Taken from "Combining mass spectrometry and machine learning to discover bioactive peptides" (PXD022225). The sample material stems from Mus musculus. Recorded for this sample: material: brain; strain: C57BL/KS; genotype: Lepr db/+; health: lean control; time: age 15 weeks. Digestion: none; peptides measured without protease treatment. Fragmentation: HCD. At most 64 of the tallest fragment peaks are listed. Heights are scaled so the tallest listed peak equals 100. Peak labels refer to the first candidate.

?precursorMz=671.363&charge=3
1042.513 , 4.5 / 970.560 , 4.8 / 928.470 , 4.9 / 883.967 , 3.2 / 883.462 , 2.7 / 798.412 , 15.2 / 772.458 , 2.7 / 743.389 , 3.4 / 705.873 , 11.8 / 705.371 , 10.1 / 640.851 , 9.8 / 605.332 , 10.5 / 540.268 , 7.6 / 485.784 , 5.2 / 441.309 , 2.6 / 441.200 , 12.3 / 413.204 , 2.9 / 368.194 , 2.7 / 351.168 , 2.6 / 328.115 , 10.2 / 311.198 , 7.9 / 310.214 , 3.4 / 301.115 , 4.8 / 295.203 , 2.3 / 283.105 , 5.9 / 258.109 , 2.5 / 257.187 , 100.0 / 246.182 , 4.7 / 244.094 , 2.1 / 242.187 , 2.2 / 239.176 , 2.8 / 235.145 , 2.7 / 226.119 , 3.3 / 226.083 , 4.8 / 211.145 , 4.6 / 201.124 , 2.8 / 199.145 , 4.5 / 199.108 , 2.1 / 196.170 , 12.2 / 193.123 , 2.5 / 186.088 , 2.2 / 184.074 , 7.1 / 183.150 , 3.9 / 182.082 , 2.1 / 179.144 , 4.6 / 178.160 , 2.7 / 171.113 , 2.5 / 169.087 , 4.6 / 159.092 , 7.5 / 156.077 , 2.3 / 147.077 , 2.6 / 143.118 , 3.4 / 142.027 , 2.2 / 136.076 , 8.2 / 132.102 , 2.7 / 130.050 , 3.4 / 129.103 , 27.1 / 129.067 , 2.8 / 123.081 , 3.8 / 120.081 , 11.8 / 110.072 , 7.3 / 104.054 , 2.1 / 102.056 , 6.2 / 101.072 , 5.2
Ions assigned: y2 at 246.182, y7 at 772.458, y9 at 970.560, y9++ at 485.784, b7 at 743.389, b9 at 928.470, b10 at 1042.513, y4-NH3 at 441.309, imm(Q) at 101.072, imm(E) at 102.056, imm(M) at 104.054
Plausible peptides:
* GDVMRALGQNPTNAEVLKV, 90%
Molecular formula: C85H146N26O28S
Theoretical neutral mass: 2011.0521 Da
Explained intensity: 11%
Cleavages seen: 5 of 18
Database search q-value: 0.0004
Source protein: Myosin light polypeptide 6 (Myl6, Q60605)
Protein's organism: Mus musculus
Precursor neutral mass: 2011.067 Da
Order not shown by the fragments: G1-L7, G8-Q9, P11-T12, N13-L17, K18-V19